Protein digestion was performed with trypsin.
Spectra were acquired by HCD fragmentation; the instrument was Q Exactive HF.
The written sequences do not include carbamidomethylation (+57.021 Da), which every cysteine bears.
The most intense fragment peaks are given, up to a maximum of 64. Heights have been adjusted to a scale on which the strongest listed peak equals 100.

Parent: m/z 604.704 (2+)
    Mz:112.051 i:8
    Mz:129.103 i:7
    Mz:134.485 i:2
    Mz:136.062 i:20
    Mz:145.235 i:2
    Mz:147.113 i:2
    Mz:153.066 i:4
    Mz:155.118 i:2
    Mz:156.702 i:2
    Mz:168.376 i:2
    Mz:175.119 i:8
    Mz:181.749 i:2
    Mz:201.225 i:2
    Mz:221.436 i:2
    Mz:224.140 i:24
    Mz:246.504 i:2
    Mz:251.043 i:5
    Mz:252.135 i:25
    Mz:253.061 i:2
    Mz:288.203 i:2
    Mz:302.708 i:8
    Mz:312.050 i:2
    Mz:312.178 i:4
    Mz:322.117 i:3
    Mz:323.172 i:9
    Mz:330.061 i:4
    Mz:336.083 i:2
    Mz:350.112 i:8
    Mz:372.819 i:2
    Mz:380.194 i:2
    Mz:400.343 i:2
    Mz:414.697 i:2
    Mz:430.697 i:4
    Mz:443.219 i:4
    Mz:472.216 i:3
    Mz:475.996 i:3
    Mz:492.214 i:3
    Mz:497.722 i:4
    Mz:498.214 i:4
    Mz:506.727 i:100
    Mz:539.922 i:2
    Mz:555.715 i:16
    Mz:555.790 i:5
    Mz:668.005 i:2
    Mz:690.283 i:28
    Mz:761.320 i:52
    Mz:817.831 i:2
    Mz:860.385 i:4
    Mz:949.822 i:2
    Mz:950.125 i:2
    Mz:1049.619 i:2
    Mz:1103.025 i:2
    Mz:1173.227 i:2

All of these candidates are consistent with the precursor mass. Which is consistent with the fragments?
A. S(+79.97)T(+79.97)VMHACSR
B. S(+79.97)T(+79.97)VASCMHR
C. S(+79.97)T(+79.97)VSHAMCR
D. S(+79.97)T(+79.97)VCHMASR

Option B, S(+79.97)T(+79.97)VASCMHR. Ion matches (b and y): 4 for A, 7 for B, 4 for C and 4 for D.

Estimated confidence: 99%
What each peak is:
175.119: y_1
251.043: b_2-H3PO4
312.178: y_2
350.112: b_3-H3PO4
430.697: y_7++
443.219: y_3
472.216: y_8-H3PO4++
555.715: prec-H3PO4++
690.283: y_5
761.320: y_6
860.385: y_7